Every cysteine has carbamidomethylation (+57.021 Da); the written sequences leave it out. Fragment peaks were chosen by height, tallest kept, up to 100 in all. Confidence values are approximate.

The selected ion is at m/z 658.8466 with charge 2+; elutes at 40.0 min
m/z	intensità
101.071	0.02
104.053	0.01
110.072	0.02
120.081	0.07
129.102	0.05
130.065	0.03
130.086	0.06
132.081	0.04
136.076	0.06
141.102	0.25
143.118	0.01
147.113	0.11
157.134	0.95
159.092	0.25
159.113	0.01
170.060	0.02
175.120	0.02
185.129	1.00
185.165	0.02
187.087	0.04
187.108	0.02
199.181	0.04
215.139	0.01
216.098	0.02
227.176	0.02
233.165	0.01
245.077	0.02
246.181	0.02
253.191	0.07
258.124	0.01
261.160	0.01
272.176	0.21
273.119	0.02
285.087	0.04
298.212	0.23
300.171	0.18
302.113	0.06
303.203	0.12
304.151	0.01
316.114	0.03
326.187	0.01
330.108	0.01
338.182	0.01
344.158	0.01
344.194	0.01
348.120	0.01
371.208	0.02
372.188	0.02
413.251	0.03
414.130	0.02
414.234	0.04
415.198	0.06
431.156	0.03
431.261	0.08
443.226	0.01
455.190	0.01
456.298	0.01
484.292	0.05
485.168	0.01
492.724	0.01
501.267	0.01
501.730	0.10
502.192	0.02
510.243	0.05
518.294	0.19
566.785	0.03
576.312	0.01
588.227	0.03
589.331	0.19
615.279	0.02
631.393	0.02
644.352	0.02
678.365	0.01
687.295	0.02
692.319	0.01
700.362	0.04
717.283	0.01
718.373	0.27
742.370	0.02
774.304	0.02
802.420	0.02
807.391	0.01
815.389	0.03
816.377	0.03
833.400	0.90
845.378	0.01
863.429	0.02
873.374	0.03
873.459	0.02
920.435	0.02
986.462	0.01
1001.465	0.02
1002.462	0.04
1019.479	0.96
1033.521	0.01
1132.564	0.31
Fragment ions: {"147.113": "y1", "246.181": "y2", "303.203": "y3", "431.261": "y4", "518.294": "y5", "589.331": "y6", "718.373": "y7", "833.400": "y8", "1019.479": "y9", "510.243": "y9^2+", "1132.564": "y10", "566.785": "y10^2+", "185.129": "b2", "298.212": "b3", "484.292": "b4", "129.102": "y1-18", "130.086": "y1-17", "413.251": "y4-18", "414.234": "y4-17", "501.267": "y5-17", "700.362": "y7-18", "815.389": "y8-18", "816.377": "y8-17", "1001.465": "y9-18", "1002.462": "y9-17", "501.730": "y9-17^2+", "157.134": "a2", "456.298": "a4", "199.181": "internal-II-28", "216.098": "internal-SQ", "227.176": "internal-II", "245.077": "internal-DE", "272.176": "internal-IW-28", "273.119": "internal-SQG", "300.171": "internal-IW", "302.113": "internal-WD", "316.114": "internal-DEA", "344.158": "internal-ASQG", "372.188": "internal-SQGV", "415.198": "internal-IWD", "431.156": "internal-WDE", "502.192": "internal-WDEA", "101.071": "imm(Q)", "159.092": "imm(W)"}
Best match: AIIWDEASQGVK
Reliability: near certain
Modifications: none
Precursor error: +1.1 ppm
Backbone bonds with an ion: 10 of 11
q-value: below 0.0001
Species: Cupriavidus necator
Observed mass: 1315.679 Da
Stretches of unproven order: A1-I2

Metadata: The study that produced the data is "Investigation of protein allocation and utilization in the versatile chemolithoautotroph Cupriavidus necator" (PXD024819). The sample analysed here came from Cupriavidus necator H16. Sample details: strain: H16 (DSM 428); genome: GCA_000009285.2; material: whole cells; setting: chemostat steady state; medium: minimal medium, ammonium limitation (fructose carbon source); dilution rate: 0.25 per hour. Proteins were cut into peptides with trypsin. The instrument was Q Exactive HF, and the fragmentation method was HCD.